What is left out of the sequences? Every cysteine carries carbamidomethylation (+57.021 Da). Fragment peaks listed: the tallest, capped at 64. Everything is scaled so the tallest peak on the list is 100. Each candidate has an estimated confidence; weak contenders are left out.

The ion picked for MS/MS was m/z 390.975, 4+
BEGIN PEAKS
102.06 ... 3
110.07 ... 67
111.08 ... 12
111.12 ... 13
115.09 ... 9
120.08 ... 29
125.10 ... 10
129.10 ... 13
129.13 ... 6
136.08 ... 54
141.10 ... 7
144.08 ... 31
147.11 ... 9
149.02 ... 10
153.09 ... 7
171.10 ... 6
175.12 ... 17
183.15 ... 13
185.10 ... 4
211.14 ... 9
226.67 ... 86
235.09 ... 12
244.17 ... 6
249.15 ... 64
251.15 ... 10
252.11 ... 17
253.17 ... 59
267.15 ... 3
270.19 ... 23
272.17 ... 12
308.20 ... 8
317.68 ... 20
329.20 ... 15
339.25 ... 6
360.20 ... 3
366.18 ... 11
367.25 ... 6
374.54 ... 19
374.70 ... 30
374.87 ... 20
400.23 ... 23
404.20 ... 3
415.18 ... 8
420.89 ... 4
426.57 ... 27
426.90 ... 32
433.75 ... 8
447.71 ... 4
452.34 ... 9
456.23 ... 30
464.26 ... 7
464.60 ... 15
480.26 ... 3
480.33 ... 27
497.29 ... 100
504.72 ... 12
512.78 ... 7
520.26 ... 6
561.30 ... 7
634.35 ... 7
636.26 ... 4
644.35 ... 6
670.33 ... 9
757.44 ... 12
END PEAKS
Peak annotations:
* 110.07 = imm(H)
* 136.08 = imm(Y)
* 175.12 = y1
* 183.15 = int PL-CO
* 211.14 = int PL
* 249.15 = y5++
* 252.11 = int NH
* 270.19 = int LR
* 272.17 = y2
* 317.68 = y6++
* 329.20 = y3
* 366.18 = y7-NH3++
* 367.25 = int LRP
* 374.54 = y10+++
* 374.70 = y7++
* 374.87 = y10+++ isotope
* 400.23 = y4
* 415.18 = int YNH
* 426.57 = y11+++
* 426.90 = y11+++ isotope
* 447.71 = y8-NH3++
* 456.23 = y8++
* 464.26 = y12+++
* 480.26 = y5-NH3
* 480.33 = int LRPL
* 497.29 = y5
* 512.78 = y9++
* 561.30 = y10++
* 634.35 = y6
Possible peptides:
  [Acetyl]-KLRPLYNHPAGPR, probability 90%
Formula: C71H113N23O17
Theoretical neutral mass: 1559.8685 Da
Share of listed intensity explained: 60%
Measured neutral mass: 1559.871 Da

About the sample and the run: Sample species: Homo sapiens. MS/MS fragmentation: HCD.